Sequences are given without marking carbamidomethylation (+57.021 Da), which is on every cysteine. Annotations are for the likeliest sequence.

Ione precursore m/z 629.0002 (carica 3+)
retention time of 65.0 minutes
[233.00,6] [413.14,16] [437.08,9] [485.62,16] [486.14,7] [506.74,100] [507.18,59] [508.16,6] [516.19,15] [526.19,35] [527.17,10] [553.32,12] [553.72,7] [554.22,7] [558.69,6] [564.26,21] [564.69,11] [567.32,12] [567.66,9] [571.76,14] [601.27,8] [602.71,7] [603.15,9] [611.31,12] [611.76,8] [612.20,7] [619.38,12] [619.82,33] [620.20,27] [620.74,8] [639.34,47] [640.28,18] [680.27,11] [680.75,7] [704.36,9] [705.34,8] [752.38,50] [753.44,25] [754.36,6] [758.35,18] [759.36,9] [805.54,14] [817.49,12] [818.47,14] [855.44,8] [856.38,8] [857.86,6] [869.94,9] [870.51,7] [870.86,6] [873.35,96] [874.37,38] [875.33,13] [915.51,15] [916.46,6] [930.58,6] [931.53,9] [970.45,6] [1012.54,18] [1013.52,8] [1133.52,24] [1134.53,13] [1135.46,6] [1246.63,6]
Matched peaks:
y(3): 413.14
y(4): 526.19
y(5): 639.34
y(6): 752.38
y(7): 915.51
y(8): 1012.54
y(8)^2: 506.74
y(9)^2: 564.26
b(4): 516.19
b(6): 758.35
b(7): 873.35
b(7)^2: 437.08
b(8): 970.45
b(8)^2: 485.62
b(9): 1133.52
b(9)^2: 567.32
b(10): 1246.63
b(11)^2: 680.27
b(13)^2: 805.54
b(14)^2: 869.94
y(10)-H2O^2: 619.82
b(5)-H2O: 611.31
b(7)-H2O: 855.44
b(7)-NH3: 856.38
a(5): 601.27
y(4) iso1: 527.17
y(5) iso1: 640.28
y(6) iso1: 753.44
b(6) iso1: 759.36
b(7) iso1: 874.37
y(7) iso1: 916.46
y(8) iso1: 1013.52
b(9) iso1: 1134.53
Best match: MRVELEDPYILIHEK
Assignment confidence: 65%
Competing matches: MRVELEDPYILLHEK, probability 30%
Precursor neutral mass: 1883.979 Da

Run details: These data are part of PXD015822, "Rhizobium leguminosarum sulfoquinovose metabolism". The specimen is from Rhizobium cf. leguminosarum. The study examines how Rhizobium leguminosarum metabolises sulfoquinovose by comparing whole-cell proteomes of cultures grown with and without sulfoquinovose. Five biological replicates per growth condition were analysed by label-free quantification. Recorded for this sample: material: whole cell lysate; treatment: sulfoquinovose. The proteins were cleaved with trypsin. Instrument used: LTQ Orbitrap Elite. Fragmentation used: CID. Fragment masses are of low resolution, good to about 0.5 m/z.